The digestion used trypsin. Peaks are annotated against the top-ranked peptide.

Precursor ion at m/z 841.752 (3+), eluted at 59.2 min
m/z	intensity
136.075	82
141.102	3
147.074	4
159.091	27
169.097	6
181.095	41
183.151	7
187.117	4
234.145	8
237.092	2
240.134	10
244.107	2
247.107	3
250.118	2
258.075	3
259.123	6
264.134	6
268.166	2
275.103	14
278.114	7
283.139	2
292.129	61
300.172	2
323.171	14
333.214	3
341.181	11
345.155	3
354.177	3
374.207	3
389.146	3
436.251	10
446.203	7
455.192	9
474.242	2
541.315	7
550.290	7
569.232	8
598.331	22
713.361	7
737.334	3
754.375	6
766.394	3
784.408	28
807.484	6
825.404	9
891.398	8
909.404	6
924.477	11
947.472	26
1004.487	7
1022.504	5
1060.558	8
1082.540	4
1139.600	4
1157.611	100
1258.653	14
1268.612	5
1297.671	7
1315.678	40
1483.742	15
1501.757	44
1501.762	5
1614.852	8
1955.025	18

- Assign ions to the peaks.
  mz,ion
234.145,y2
333.214,y3
541.315,y5
598.331,y6
784.408,y7
947.472,y8
474.242,y8^2+
1060.558,y9
1157.611,y10
1258.653,y11
1315.678,y12
1501.757,y13
1614.852,y14
1955.025,y18
292.129,b2
455.192,b3
569.232,b4
737.334,b6
909.404,b8
1022.504,b9
766.394,y7-H2O
1139.600,y10-H2O
1297.671,y12-H2O
1483.742,y13-H2O
275.103,b2-NH3
891.398,b8-H2O
1004.487,b9-H2O
264.134,a2
141.102,internal PA-CO
169.097,internal PA
240.134,internal PAA
244.107,internal WG
250.118,internal YN-CO
278.114,internal YN
283.139,internal NPA
300.172,internal IW
341.181,internal PAAT
345.155,internal WGT
354.177,internal NPAA
374.207,internal PLY
446.203,internal YNPA
136.075,Y immonium
159.091,W immonium

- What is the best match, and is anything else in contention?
  YQYNPAATIWGTPLYWGHAVSK
Chance of being right: 0.99

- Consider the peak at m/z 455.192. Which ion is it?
  m/z 455.192 is labelled b3, which refers to the first 3 residues (YQY), charge 1+.

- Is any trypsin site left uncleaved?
  Count: 0.

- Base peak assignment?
  m/z 1157.611 corresponds to y10, i.e. the last 10 residues (PLYWGHAVSK), charge 1+.

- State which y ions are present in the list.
  y2, y3, y5, y6, y7, y8, y9, y10, y11, y12, y13, y14 and y18.